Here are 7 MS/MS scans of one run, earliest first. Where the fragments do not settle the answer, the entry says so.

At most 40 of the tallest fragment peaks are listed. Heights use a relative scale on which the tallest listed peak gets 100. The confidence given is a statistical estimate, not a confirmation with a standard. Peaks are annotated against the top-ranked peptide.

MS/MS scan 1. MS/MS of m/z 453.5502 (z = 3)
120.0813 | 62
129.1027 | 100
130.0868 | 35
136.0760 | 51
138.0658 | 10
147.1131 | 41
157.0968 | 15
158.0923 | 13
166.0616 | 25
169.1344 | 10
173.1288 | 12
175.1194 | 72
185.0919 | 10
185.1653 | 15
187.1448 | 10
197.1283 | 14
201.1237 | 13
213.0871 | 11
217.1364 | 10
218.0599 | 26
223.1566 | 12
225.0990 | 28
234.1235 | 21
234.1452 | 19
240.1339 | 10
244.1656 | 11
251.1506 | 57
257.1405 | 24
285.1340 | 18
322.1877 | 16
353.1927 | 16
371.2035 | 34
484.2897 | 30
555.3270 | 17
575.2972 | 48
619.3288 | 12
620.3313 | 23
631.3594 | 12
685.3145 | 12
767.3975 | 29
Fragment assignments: none made
Best hit: no confident match

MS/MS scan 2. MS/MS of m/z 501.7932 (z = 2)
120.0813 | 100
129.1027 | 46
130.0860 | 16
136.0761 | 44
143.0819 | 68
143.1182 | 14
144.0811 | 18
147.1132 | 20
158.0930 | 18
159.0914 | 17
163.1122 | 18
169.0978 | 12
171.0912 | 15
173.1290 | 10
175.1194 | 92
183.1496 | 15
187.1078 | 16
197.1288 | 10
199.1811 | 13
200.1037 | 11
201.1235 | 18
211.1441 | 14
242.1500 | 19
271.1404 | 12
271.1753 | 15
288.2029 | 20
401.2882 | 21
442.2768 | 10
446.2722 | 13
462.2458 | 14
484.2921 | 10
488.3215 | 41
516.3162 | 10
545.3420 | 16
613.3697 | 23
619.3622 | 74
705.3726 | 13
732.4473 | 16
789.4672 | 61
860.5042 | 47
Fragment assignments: none made
Best hit: unassigned

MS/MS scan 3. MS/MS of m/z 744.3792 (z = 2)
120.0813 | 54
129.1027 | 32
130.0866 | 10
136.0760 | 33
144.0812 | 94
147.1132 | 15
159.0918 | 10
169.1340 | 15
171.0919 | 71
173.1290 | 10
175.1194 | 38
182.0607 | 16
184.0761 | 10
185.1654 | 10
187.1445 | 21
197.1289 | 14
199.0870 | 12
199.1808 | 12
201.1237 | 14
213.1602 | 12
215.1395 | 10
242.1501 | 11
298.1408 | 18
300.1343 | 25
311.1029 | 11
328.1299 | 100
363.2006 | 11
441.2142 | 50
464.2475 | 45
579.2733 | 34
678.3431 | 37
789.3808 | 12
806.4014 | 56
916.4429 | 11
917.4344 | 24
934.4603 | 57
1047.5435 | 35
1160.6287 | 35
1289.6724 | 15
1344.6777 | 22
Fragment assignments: none made
Best hit: no peptide assigned

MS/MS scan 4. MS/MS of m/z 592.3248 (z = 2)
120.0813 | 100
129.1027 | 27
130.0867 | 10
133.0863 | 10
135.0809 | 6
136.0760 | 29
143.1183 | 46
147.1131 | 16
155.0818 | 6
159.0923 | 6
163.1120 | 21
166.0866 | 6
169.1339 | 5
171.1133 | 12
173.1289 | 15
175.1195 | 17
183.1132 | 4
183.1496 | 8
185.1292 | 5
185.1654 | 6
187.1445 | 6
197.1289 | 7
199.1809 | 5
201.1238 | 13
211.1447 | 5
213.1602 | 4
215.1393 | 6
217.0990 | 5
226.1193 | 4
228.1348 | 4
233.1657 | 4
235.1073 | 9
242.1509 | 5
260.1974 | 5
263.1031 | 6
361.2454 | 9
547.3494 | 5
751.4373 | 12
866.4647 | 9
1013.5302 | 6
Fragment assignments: none made
Best hit: none found

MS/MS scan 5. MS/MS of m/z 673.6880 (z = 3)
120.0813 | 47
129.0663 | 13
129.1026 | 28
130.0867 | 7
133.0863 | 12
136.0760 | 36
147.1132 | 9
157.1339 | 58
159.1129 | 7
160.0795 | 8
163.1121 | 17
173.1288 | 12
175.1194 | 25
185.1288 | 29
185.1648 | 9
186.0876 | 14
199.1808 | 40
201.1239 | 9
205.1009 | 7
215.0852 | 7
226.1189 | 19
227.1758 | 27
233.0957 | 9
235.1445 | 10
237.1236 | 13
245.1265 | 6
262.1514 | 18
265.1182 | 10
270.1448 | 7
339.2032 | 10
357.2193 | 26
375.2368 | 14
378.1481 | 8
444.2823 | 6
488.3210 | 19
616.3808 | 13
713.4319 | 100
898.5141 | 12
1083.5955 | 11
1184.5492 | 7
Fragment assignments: none made
Best hit: no peptide assigned

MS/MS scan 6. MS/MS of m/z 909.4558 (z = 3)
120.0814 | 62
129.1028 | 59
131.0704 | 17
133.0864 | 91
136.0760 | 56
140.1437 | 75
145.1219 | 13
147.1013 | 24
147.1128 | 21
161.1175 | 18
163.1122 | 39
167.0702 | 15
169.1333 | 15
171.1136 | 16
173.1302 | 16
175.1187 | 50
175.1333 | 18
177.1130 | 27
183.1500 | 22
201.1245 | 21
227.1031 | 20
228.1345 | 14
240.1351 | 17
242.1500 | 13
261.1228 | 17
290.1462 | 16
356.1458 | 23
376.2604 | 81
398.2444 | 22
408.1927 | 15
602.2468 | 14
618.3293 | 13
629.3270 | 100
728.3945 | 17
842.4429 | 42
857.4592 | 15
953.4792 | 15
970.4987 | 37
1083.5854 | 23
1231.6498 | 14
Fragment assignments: none made
Best hit: unknown

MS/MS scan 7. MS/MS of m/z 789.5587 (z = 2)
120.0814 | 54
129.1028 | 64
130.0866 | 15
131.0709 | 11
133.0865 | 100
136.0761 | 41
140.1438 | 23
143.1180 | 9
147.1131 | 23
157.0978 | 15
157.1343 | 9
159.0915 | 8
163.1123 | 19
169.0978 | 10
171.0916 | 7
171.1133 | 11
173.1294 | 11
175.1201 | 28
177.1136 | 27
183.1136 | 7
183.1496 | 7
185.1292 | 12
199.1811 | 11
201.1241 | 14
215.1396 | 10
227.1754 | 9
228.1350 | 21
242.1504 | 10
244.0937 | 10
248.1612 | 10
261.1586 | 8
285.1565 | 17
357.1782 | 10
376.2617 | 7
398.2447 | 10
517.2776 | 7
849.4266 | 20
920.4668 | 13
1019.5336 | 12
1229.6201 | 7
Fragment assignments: none made
Best hit: none found

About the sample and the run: Sample: Homo sapiens. The sample: strain: Panc-1; material: pancreatic ductal adenocarcinoma cells; treatment: pull-down with bait Flag-PAI-1; extract: anti-Flag immunoprecipitate. The protein sample was treated with trypsin for digestion. How were the spectra acquired? On Q Exactive Plus, using HCD.